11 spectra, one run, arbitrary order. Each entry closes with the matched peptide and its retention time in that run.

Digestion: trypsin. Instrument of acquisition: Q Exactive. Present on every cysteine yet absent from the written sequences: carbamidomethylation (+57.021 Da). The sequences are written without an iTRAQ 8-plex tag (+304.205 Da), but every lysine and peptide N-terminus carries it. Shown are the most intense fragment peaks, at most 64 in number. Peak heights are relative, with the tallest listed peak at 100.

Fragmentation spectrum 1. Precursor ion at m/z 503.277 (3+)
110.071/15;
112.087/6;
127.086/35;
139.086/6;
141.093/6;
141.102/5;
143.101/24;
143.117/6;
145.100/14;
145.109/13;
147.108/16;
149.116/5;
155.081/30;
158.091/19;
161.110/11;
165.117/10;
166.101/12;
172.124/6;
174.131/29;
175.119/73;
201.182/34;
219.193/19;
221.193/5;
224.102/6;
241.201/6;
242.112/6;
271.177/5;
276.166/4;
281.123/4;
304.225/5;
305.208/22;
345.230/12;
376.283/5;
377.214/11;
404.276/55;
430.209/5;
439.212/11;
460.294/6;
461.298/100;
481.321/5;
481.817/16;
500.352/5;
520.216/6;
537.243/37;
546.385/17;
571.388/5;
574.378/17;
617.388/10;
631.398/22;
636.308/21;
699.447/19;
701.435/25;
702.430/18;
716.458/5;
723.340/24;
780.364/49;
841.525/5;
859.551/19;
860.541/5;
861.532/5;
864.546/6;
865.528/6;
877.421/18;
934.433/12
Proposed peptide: VGIGPGSVCTTR
Estimated confidence: firm
Identified fragments: y1 at 175.119 | y2 at 276.166 | y3 at 377.214 | y4 at 537.243 | y5 at 636.308 | y6 at 723.340 | y7 at 780.364 | y8 at 877.421 | y8++ at 439.212 | y9 at 934.433 | b1 at 404.276 | b2 at 461.298 | b3 at 574.378 | b4 at 631.398 | y1-NH3 at 158.091 | y4-NH3 at 520.216 | y8-H2O++ at 430.209 | a1 at 376.283 | a3 at 546.385 | int(GP-CO) at 127.086 | int(GP) at 155.081 | int(PGS-H2O) at 224.102 | int(PGS) at 242.112 | immonium R-NH3 at 112.087 | intact tag at 305.208
Recorded at 16.4 min

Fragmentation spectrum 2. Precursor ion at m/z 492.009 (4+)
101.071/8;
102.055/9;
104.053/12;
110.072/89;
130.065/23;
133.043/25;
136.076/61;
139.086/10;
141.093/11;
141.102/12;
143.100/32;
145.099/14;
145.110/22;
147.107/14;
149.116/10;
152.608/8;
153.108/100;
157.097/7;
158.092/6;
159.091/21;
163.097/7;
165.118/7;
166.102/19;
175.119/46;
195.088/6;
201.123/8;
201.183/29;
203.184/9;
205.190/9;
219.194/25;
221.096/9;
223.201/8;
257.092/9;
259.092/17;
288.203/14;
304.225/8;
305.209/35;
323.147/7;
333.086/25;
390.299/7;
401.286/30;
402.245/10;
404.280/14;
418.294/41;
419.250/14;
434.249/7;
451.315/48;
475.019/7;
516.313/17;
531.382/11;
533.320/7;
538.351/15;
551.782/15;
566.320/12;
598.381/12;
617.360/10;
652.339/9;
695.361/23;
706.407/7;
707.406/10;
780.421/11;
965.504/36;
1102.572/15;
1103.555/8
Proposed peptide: ICGDIHGQYTDLLR
Estimated confidence: firm
Identified fragments: y1 at 175.119 | y2 at 288.203 | y3 at 401.286 | y4 at 516.313 | y5 at 617.360 | y6 at 780.421 | y8 at 965.504 | y9 at 1102.572 | y9++ at 551.782 | b1 at 418.294 | y1-NH3 at 158.092 | a1 at 390.299 | int(HGQ) at 323.147 | int(CGD) at 333.086 | immonium Q at 101.071 | immonium H at 110.072 | immonium C(cam) at 133.043 | immonium Y at 136.076
Recorded at 39.3 min

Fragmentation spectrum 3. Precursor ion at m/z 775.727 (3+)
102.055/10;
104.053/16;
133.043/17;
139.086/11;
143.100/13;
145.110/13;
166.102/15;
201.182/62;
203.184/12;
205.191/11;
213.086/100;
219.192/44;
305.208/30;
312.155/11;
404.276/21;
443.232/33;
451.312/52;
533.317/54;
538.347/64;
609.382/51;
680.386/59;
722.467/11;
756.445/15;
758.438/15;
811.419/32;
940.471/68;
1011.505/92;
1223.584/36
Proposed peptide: VEFMEAPDVCSFASK
Estimated confidence: firm
Identified fragments: y1 at 451.312 | y2 at 538.347 | y3 at 609.382 | y4 at 756.445 | b1 at 404.276 | b2 at 533.317 | b3 at 680.386 | b4 at 811.419 | b5 at 940.471 | b6 at 1011.505 | b8 at 1223.584 | int(PD) at 213.086 | int(PDV) at 312.155 | immonium E at 102.055 | immonium M at 104.053 | immonium C(cam) at 133.043 | intact tag at 305.208
Recorded at 52.7 min

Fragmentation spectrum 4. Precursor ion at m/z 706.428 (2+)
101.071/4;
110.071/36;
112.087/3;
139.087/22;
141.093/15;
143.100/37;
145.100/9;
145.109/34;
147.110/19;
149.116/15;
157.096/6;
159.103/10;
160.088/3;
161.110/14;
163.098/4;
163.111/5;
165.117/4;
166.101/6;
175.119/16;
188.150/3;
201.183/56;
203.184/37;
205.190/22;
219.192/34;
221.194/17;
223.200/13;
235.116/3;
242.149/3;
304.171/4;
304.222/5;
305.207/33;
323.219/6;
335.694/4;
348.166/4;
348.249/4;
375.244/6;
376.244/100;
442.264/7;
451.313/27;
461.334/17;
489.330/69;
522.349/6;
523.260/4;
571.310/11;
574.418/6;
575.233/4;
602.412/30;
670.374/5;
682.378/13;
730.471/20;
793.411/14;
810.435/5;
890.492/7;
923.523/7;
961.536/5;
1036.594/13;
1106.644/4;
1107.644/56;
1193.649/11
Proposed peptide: ALIQCAK
Estimated confidence: firm
Identified fragments: y1 at 451.313 | y2 at 522.349 | y3 at 682.378 | y4 at 810.435 | y5 at 923.523 | y6 at 1036.594 | b1 at 376.244 | b2 at 489.330 | b3 at 602.412 | b4 at 730.471 | b5 at 890.492 | b6 at 961.536 | y4-NH3 at 793.411 | a1 at 348.249 | a2 at 461.334 | a3 at 574.418 | immonium Q at 101.071 | intact tag at 305.207
Recorded at 15.5 min

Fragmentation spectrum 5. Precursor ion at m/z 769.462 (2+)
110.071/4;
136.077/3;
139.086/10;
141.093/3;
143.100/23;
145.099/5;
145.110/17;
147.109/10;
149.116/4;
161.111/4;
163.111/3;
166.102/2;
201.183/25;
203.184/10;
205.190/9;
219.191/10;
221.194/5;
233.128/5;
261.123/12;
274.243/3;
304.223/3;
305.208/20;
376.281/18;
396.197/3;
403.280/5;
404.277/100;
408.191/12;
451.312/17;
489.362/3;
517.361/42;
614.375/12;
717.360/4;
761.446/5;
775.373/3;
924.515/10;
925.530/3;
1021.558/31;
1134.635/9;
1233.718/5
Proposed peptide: VIPYFYK
Estimated confidence: firm
Identified fragments: y1 at 451.312 | y2 at 614.375 | y3 at 761.446 | y4 at 924.515 | y5 at 1021.558 | y6 at 1134.635 | b1 at 404.277 | b2 at 517.361 | a1 at 376.281 | a2 at 489.362 | int(PY-CO) at 233.128 | int(PY) at 261.123 | int(PYF) at 408.191 | immonium Y at 136.077 | intact tag at 305.208
Recorded at 48.4 min

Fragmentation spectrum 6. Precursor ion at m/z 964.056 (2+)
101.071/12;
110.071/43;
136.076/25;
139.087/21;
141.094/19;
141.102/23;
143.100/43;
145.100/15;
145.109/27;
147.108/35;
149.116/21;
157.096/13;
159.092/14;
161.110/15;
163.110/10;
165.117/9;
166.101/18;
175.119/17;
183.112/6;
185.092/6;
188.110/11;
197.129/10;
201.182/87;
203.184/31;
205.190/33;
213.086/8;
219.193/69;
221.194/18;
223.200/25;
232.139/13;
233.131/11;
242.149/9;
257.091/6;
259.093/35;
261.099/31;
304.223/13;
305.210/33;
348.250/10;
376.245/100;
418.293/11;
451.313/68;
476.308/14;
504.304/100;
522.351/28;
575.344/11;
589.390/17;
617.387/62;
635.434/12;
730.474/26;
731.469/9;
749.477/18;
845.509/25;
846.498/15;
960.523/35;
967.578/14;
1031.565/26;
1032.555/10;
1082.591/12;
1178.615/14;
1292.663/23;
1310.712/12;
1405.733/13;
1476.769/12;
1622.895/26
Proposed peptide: AQIIDDAFNLAK
Estimated confidence: firm
Identified fragments: y1 at 451.313 | y2 at 522.351 | y3 at 635.434 | y4 at 749.477 | y6 at 967.578 | y9 at 1310.712 | b1 at 376.245 | b2 at 504.304 | b3 at 617.387 | b4 at 730.474 | b6 at 960.523 | b7 at 1031.565 | b8 at 1178.615 | b9 at 1292.663 | y4-H2O at 731.469 | a1 at 348.250 | a2 at 476.308 | a3 at 589.390 | immonium Q at 101.071 | intact tag at 305.210
Recorded at 55.9 min

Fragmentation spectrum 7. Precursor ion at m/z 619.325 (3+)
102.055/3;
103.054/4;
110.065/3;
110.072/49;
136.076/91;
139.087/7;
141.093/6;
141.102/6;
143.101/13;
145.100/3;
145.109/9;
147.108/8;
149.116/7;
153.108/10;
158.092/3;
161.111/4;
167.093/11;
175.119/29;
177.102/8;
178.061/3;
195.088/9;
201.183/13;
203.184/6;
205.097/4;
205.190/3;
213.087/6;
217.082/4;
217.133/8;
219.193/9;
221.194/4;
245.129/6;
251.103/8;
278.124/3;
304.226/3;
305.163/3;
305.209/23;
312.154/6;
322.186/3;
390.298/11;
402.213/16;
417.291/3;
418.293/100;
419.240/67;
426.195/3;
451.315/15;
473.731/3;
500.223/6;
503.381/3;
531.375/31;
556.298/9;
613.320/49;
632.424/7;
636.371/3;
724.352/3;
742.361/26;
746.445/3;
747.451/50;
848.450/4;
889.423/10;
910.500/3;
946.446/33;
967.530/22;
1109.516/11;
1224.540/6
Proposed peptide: ILTDYGFEGHPFR
Estimated confidence: firm
Identified fragments: y1 at 175.119 | y2 at 322.186 | y3 at 419.240 | y4 at 556.298 | y5 at 613.320 | y6 at 742.361 | y7 at 889.423 | y8 at 946.446 | y8++ at 473.731 | y9 at 1109.516 | y10 at 1224.540 | b1 at 418.293 | b2 at 531.375 | b3 at 632.424 | b4 at 747.451 | b6 at 967.530 | y1-NH3 at 158.092 | y2-NH3 at 305.163 | y3-NH3 at 402.213 | y6-H2O at 724.352 | a1 at 390.298 | a2 at 503.381 | int(GH-CO) at 167.093 | int(GF-CO) at 177.102 | int(GH) at 195.088 | int(GF) at 205.097 | int(TD) at 217.082 | int(PF-CO) at 217.133 | int(PF) at 245.129 | immonium E at 102.055 | immonium H at 110.072 | immonium Y at 136.076 | intact tag at 305.209
Recorded at 49.3 min

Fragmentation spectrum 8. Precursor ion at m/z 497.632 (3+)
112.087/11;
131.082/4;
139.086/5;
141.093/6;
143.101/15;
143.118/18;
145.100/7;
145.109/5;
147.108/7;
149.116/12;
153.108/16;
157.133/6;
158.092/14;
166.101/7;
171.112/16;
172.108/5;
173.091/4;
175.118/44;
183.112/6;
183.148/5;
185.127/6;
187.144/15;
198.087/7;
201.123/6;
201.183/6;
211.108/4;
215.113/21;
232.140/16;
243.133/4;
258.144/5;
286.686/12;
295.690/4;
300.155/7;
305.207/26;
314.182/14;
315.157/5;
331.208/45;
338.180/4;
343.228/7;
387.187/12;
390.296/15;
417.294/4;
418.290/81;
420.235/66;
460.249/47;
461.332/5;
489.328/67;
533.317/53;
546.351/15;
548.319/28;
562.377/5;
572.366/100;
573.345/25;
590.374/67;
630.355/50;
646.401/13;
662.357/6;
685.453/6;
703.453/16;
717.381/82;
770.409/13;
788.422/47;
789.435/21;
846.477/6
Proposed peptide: IATLASGLEVGR
Estimated confidence: firm
Identified fragments: y1 at 175.118 | y2 at 232.140 | y3 at 331.208 | y4 at 460.249 | y5 at 573.345 | y6 at 630.355 | y7 at 717.381 | y8 at 788.422 | b1 at 418.290 | b2 at 489.328 | b3 at 590.374 | b4 at 703.453 | y1-NH3 at 158.092 | y2-NH3 at 215.113 | y3-NH3 at 314.182 | y8-H2O at 770.409 | b3-H2O at 572.366 | b4-H2O at 685.453 | a1 at 390.296 | a2 at 461.332 | a3 at 562.377 | int(GL-CO) at 143.118 | int(LA-CO) at 157.133 | int(GL) at 171.112 | int(AT) at 173.091 | int(LA) at 185.127 | int(LE) at 243.133 | int(SGL) at 258.144 | int(GLE) at 300.155 | int(SGLE) at 387.187 | immonium R-NH3 at 112.087
Recorded at 52.7 min

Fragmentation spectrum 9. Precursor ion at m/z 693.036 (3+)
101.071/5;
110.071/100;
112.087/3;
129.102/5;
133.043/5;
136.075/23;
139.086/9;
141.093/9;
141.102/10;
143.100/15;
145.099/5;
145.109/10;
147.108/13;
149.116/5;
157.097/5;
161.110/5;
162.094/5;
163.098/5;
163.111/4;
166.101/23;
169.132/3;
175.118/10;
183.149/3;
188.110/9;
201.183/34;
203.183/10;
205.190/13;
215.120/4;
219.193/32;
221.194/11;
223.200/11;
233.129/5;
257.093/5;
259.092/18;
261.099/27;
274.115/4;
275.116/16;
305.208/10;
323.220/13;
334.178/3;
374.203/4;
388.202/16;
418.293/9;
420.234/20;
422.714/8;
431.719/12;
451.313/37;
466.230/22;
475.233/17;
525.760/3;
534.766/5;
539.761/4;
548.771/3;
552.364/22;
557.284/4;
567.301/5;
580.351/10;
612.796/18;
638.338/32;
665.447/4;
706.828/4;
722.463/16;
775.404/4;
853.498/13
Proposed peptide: DFAHSSFQMGLTK
Estimated confidence: firm
Identified fragments: y1 at 451.313 | y2 at 552.364 | y3 at 665.447 | y4 at 722.463 | y5 at 853.498 | b1 at 420.234 | b2 at 567.301 | b3 at 638.338 | b4 at 775.404 | b4++ at 388.202 | b5++ at 431.719 | b6++ at 475.233 | b7++ at 548.771 | b8++ at 612.796 | b10++ at 706.828 | b5-H2O++ at 422.714 | b6-H2O++ at 466.230 | b7-H2O++ at 539.761 | immonium Q at 101.071 | immonium H at 110.071 | intact tag at 305.208
Recorded at 33.6 min

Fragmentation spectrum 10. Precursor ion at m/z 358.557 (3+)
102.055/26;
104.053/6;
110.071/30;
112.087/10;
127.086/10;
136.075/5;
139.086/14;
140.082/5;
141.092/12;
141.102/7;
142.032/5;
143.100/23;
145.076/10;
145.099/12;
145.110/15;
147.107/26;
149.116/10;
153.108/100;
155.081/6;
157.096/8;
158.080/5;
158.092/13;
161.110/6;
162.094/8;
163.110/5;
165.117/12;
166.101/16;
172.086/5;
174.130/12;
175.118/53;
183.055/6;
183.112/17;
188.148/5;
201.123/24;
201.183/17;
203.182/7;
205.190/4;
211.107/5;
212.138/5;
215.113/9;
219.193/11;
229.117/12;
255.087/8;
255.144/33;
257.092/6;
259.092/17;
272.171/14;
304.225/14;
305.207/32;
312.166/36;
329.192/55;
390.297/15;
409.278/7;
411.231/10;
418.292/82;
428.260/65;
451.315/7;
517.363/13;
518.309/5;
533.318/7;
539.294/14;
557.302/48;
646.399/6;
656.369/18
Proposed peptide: IVEVGPR
Estimated confidence: firm
Identified fragments: y1 at 175.118 | y2 at 272.171 | y3 at 329.192 | y4 at 428.260 | y5 at 557.302 | y6 at 656.369 | b1 at 418.292 | b2 at 517.363 | b3 at 646.399 | y1-NH3 at 158.092 | y2-NH3 at 255.144 | y3-NH3 at 312.166 | y4-NH3 at 411.231 | y5-H2O at 539.294 | a1 at 390.297 | int(GP-CO) at 127.086 | int(GP) at 155.081 | int(VG) at 157.096 | int(VE-CO) at 201.123 | int(VE-H2O) at 211.107 | int(VE) at 229.117 | immonium E at 102.055 | immonium R-NH3 at 112.087
Recorded at 16.2 min

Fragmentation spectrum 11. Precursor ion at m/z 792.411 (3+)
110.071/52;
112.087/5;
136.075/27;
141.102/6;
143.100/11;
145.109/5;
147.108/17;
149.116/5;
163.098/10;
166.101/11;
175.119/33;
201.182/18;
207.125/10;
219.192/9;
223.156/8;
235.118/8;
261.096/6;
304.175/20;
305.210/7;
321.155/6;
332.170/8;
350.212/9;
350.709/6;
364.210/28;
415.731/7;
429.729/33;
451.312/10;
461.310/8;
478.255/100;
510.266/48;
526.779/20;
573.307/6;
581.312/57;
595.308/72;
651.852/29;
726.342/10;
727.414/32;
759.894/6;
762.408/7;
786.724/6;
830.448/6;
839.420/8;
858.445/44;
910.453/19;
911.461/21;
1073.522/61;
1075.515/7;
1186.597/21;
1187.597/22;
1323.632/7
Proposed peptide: RHEMPPHIYAITDTAYR
Estimated confidence: firm
Identified fragments: y1 at 175.119 | y4 at 510.266 | y6 at 726.342 | y7 at 839.420 | y8 at 910.453 | y9 at 1073.522 | y10 at 1186.597 | b1 at 461.310 | b3 at 727.414 | b3++ at 364.210 | b4 at 858.445 | b4++ at 429.729 | b5++ at 478.255 | b6++ at 526.779 | b7++ at 595.308 | b8++ at 651.852 | y2-NH3 at 321.155 | b10-H2O++ at 759.894 | prec-NH3+++ at 786.724 | int(PH-CO) at 207.125 | int(PH) at 235.118 | int(PPH) at 332.170 | immonium H at 110.071 | immonium R-NH3 at 112.087 | immonium Y at 136.075 | intact tag at 305.210 | y8 M+1 at 911.461 | y10 M+1 at 1187.597
Recorded at 19.1 min